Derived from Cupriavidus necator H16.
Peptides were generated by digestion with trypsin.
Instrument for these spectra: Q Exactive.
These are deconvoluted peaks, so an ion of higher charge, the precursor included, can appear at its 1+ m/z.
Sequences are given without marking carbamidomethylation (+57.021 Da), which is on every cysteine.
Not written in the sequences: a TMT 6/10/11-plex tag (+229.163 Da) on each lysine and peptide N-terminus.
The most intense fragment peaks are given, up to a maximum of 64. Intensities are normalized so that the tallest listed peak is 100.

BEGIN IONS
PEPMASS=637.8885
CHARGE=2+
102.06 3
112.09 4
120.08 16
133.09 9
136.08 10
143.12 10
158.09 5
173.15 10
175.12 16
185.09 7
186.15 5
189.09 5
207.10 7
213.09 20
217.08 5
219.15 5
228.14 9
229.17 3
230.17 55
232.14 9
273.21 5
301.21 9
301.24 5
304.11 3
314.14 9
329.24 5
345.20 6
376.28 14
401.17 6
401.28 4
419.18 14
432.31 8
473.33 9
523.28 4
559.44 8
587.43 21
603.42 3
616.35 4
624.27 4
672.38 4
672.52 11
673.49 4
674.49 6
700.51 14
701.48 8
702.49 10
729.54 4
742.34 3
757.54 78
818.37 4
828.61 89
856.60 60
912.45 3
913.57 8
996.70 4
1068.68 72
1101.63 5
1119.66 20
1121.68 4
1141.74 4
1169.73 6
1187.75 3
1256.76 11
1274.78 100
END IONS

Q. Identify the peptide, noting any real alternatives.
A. KIGVPDTS (confidence 0.98)

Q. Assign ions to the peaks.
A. [(189.09, "y2-H2O"), (207.10, "y2"), (230.17, "intact tag"), (304.11, "y3-H2O"), (314.14, "PDT internal"), (401.17, "y4-H2O"), (419.18, "y4"), (559.44, "a1"), (587.43, "b1"), (672.52, "a2"), (700.51, "b2"), (729.54, "a3"), (757.54, "b3"), (828.61, "a4"), (856.60, "b4"), (1068.68, "b6"), (1141.74, "a7"), (1169.73, "b7"), (1274.78, "prec")]